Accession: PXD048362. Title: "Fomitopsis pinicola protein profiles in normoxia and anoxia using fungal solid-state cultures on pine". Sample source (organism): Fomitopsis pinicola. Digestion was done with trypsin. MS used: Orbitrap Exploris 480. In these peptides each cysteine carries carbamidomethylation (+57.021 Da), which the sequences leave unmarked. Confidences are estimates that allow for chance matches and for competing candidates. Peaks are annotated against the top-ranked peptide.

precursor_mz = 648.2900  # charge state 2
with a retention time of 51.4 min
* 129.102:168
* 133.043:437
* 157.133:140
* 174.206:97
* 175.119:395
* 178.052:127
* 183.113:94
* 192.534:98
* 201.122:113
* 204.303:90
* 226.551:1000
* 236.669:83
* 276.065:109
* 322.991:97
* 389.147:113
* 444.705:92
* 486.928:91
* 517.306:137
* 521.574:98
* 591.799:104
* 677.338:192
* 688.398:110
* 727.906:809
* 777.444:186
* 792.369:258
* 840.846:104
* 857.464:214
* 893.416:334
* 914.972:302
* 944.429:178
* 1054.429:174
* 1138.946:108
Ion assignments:
175.119  y1
517.306  y5
677.338  y6
792.369  y7
893.416  y8
133.043  immonium C(cam)
Best hit: [+42.0106]-SLCTDCVSGVR
Confidence: high
Other possibilities: none in contention
Calculated monoisotopic mass: 1294.5646 Da
Explained intensity: 26%
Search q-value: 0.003
Protein: Dienelactone hydrolase domain-containing protein (FOMPIDRAFT_1023529, S8FHW2)
Position in protein: 2-12
Stretches of unproven order: S1-C3, V7-V10